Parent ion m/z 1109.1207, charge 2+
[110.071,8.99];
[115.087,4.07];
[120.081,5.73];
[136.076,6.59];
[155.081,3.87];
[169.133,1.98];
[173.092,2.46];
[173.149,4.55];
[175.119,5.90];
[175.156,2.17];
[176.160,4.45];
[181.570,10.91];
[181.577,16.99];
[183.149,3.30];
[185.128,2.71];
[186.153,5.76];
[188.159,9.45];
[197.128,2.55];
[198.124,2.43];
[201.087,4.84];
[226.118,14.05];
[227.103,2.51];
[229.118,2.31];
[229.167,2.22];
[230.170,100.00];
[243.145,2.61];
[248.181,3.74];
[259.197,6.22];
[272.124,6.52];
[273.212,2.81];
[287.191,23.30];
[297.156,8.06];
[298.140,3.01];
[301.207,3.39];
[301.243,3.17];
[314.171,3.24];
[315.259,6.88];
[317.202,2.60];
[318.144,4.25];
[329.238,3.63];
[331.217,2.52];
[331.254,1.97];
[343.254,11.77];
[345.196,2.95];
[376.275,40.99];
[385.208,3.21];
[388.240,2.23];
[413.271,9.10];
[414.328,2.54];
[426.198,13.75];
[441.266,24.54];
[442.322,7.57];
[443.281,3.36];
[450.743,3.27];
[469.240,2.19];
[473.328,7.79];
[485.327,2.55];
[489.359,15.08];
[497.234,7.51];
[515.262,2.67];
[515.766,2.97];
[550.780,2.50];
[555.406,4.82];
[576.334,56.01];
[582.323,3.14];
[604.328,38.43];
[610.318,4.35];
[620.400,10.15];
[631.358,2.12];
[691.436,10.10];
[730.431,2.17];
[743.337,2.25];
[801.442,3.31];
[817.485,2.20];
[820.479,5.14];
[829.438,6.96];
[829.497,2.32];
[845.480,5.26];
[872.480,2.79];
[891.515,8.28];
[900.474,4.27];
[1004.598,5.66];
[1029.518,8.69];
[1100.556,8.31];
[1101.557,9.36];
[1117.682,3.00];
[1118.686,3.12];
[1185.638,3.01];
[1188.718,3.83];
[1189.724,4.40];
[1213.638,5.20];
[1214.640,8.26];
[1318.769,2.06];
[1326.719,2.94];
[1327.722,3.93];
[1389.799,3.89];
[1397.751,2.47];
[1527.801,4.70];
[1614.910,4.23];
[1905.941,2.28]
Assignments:
- imm. Y, 136.076
- tag ion, 230.170
- a1, 259.197
- int(AEA), 272.124
- b1, 287.191
- int(PQA), 297.156
- int(EAL), 314.171
- int(PGY), 318.144
- y1, 376.275
- int(AEAL), 385.208
- a3, 413.271
- int(PQAE), 426.198
- b3, 441.266
- y2, 489.359
- int(PQAEA), 497.234
- a4, 576.334
- b4, 604.328
- int(PQAEAL), 610.318
- y3, 620.400
- y4, 691.436
- a6, 801.442
- y5, 820.479
- b6, 829.438
- a7, 872.480
- y6, 891.515
- b7, 900.474
- y7, 1004.598
- b8, 1029.518
- b9, 1100.556
- b9 13C, 1101.557
- y8, 1117.682
- y8 13C, 1118.686
- a10, 1185.638
- y9, 1188.718
- y9 13C, 1189.724
- b10, 1213.638
- b11, 1326.719
- b11 13C, 1327.722
- b12, 1397.751
Possible identities:
* (+229.16)-GPGYPQAEALLAEAMLK(+229.16) (0.99)
Mods: a TMT 6/10/11-plex tag on the N-terminus and a TMT 6/10/11-plex tag on K17 | Chemical formula: C95[13C]8H167N21[15N]2O28S | Theoretical neutral mass: 2216.2281 Da | Bond coverage: 14 of 16 | Species: Mus musculus | Neutral mass: 2216.227 Da | Order not fixed by the main ion series: P2-G3, P5-Q6

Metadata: Source organism: Mus musculus. The sample: strain: C57BL/6J background; material: hippocampus; time: postnatal day 20; extract: total proteome (phospho-enrichment flow-through), high-pH reversed-phase fraction; tmt mix: 5 control and 5 Ndr1/2 double knockout hippocampi; fraction: high-pH fraction 4. The protease used was trypsin. Instrument: Orbitrap Eclipse, HCD.